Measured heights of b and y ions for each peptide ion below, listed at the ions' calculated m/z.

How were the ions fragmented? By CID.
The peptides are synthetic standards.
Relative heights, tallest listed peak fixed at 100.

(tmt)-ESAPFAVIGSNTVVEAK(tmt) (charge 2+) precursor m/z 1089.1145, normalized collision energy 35
359.213 16 b1
376.276 15 y1
446.245 31 b2
447.313 35 y2
517.282 66 b3
576.355 32 y3
614.335 6 b4
675.424 34 y4
761.403 30 b5
774.492 14 y5
830.977 4 y14(2+)
832.440 71 b6
875.540 16 y6
931.509 99 b7
989.583 17 y7
1044.593 72 b8
1076.615 13 y8
1101.614 10 b9
1133.636 100 y9
1188.646 9 b10
1246.720 81 y10
1302.689 8 b11
1345.789 38 y11
1403.737 8 b12
1416.826 23 y12
1502.805 18 b13
1563.894 6 y13
1601.874 20 b14
1660.947 86 y14
1730.916 23 b15
1731.984 22 y15
1801.953 15 b16
1819.016 13 y16

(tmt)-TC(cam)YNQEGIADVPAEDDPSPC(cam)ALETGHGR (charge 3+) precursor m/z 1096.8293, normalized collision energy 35
331.218 1 b1
369.199 2 y3
426.221 7 y4
491.249 5 b2
500.735 3 y9(2+)
527.268 21 y5
549.261 53 y10(2+)
592.777 7 y11(2+)
641.304 58 y12(2+)
654.312 9 b3
656.311 22 y6
698.817 14 y13(2+)
756.331 5 y14(2+)
768.355 12 b4
769.395 25 y7
820.852 6 y15(2+)
840.432 24 y8
856.371 4 y16(2+)
896.413 23 b5
904.897 83 y17(2+)
954.431 64 y18(2+)
1000.463 11 y9
1011.945 4 y19(2+)
1025.456 28 b6
1047.463 8 y20(2+)
1082.477 16 b7
1097.516 10 y10
1132.516 7 y22(2+)
1184.548 10 y11
1195.562 26 b8
1197.037 13 y23(2+)
1266.599 17 b9
1281.600 84 y12
1381.625 73 b10
1396.627 12 y13
1399.620 1 y26(2+)
1479.635 6 y27(2+)
1480.694 100 b11
1511.654 9 y14
1529.174 8 b26(2+)
1557.685 3 b27(2+)
1577.747 2 b12
1640.697 4 y15
1648.784 4 b13
1711.734 4 y16
1777.826 3 b14
1808.787 41 y17
1892.853 9 b15
1907.855 1 y18

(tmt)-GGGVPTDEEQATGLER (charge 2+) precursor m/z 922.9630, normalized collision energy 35
287.192 5 b1
304.162 2 y2
344.213 11 b2
401.235 40 b3
417.246 2 y3
474.267 6 y4
500.303 72 b4
575.315 6 y5
597.356 1 b5
646.352 8 y6
673.315 2 y12(2+)
698.403 7 b6
751.360 3 y14(2+)
774.410 23 y7
813.430 100 b7
903.453 22 y8
942.473 12 b8
1032.496 96 y9
1071.516 17 b9
1147.523 8 y10
1199.574 9 b10
1248.570 4 y11
1270.611 8 b11
1345.623 97 y12
1371.659 4 b12
1428.680 2 b13
1444.691 3 y13
1501.713 3 y14
1541.765 4 b14
1558.734 5 y15
1670.807 10 b15

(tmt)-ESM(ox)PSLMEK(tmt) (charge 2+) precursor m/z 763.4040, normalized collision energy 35
359.213 25 b1
376.276 50 y1
446.245 25 b2
593.280 25 b3
933.528 100 y6

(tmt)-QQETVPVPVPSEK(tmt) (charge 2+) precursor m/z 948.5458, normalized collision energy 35
358.229 11 b1
376.276 9 y1
486.287 4 b2
505.318 3 y2
592.350 2 y3
615.330 13 b3
689.403 76 y4
716.378 28 b4
769.935 2 y12(2+)
788.472 7 y5
815.446 100 b5
885.524 67 y6
912.499 4 b6
984.593 4 y7
1011.567 37 b7
1081.646 85 y8
1180.714 9 y9
1207.688 32 b9
1281.762 7 y10
1410.804 3 y11
1520.816 4 b12
1538.863 4 y12